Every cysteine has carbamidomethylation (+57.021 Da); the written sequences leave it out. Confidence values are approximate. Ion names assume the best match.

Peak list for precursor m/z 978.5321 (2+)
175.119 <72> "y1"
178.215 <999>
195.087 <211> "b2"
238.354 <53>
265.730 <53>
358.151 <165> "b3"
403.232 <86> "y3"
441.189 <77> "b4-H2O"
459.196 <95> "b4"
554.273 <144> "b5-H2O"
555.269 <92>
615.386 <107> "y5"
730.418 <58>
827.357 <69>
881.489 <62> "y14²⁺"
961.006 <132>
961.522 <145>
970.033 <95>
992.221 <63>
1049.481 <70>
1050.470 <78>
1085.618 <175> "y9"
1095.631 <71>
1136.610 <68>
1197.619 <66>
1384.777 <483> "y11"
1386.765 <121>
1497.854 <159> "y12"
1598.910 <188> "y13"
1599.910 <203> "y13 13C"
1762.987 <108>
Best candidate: GHYTIGK[GG]EIIDLVLDR 99%
Modifications: a diglycine remnant of ubiquitin on K7 | Molecular formula: C87H142N24O27 | Calculated monoisotopic mass: 1955.0476 Da | Precursor mass error: +1.0 ppm | Intensity explained: 49% | Bonds covered: 8 of 15 | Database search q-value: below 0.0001 | Measured neutral mass: 1955.050 Da

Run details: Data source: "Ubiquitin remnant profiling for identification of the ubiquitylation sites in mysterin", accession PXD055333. The biological source of the sample is Homo sapiens. Recorded for this sample: strain: HEK293T; material: cells; genotype: mysterin RZ finger mutant (H4509A) overexpression; extract: K-ε-GG ubiquitin remnant peptide enrichment. Proteins were subjected to digestion with trypsin. The measurements used Orbitrap Fusion Lumos as the mass spectrometer and HCD for fragmentation.